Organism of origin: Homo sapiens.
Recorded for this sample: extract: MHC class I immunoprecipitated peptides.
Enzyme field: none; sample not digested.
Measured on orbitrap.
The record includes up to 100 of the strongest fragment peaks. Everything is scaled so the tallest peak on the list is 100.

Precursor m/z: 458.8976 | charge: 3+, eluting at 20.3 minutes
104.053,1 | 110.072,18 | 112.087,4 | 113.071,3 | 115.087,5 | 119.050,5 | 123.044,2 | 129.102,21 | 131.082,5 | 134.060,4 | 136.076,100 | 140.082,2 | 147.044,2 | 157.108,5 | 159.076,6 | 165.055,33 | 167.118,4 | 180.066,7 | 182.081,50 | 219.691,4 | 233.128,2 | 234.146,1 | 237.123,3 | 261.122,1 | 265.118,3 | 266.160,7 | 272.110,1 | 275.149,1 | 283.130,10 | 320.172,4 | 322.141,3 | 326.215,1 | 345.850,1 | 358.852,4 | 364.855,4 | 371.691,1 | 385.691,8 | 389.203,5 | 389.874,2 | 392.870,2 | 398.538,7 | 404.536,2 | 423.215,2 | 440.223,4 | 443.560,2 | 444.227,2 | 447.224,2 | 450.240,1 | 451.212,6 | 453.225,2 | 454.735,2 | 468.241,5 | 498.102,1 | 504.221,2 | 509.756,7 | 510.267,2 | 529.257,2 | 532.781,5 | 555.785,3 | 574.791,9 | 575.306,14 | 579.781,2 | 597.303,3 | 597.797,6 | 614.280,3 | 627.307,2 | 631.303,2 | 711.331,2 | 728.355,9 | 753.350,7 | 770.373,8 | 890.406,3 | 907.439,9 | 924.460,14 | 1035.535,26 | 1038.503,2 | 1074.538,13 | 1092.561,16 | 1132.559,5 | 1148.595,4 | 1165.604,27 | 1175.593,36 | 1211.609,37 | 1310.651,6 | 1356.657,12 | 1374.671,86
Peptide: RYMYRHKGTY
Confidence: confident, 98%
Mods: none
Molecular formula: C62H91N19O15S
Mass error: +3.4 ppm
Intensity explained: 61%
Backbone bonds with an ion: 8 of 9
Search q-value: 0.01
Measured neutral mass: 1373.671 Da
Order taken from the database: R1-Y2
Labelled peaks: 104.05 = imm. M, 110.07 = imm. H, 112.09 = imm. R-NH3, 131.08 = GT-CO internal, 136.08 = imm. Y, 159.08 = GT internal, 182.08 = y(1), 265.12 = y(2)-H2O, 266.16 = HK internal, 283.13 = y(2), 320.17 = b(2), 322.14 = y(3)-H2O, 385.69 = b(5)++, 423.22 = a(3), 450.24 = y(4)-H2O, 451.21 = b(3), 453.23 = parent-NH3+++, 468.24 = y(4), 509.76 = b(7)-NH3++, 597.30 = b(9)++, 614.28 = b(4), 753.35 = b(5)-NH3, 770.37 = b(5), 890.41 = b(6)-NH3, 907.44 = b(6), 924.46 = y(7), 1035.54 = b(7), 1038.50 = y(8)-NH3, 1074.54 = b(8)-H2O, 1092.56 = b(8), 1175.59 = b(9)-H2O, 1374.67 = parent